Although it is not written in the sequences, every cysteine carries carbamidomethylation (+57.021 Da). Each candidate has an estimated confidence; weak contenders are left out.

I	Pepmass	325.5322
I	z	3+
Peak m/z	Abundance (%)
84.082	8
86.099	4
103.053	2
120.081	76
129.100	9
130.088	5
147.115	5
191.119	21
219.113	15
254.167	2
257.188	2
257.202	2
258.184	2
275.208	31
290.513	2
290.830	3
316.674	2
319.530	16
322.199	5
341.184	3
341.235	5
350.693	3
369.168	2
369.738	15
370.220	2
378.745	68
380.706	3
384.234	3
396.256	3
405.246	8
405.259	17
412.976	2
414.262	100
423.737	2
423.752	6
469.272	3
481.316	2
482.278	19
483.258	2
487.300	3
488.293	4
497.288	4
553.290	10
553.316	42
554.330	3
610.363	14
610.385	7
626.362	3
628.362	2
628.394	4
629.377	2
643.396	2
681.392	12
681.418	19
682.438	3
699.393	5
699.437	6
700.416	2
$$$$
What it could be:
* FAIRPDKK (prob. 0.99)
PTMs: none | Elemental formula: C45H75N13O11 | Calculated mass: 973.5709 Da | Cleavages seen: 6 of 7 | Protein match: NADH-cytochrome b5 reductase 3 (CYB5R3, P00387) | Protein positions: 157-164 | Taxon: Homo sapiens | Stretches of unproven order: P5-D6
Fragment assignments: 414.262 [y7++], 120.081 [imm(F)], 378.745 [y6++], 275.208 [y2+], 191.119 [a2+], 405.259 [y7-H2O++], 319.530 [prec-H2O+++], 219.113 [b2+], 369.738 [y6-H2O++], 84.082 [imm(K-NH3)], 130.088 [y1-NH3+], 322.199 [y5++], 147.115 [y1+], 497.288 [internal RPDK], 86.099 [imm(L/I)], 488.293 [b4+], 341.184 [internal PDK], 350.693 [b6++], 469.272 [y4-H2O+], 626.362 [y5-NH3+], 643.396 [y5+], 370.220 [y6-NH3++], 258.184 [y2-NH3+]

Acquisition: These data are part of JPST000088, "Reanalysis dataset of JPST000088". The sample derives from Homo sapiens. Raw data were re-searched with three search engines and a combined score under target-decoy FDR control. Runs are repeated analyses of the same fibroblast line, with no experimental groups. The peptides come from proteins digested with trypsin. MS used: TripleTOF 5600.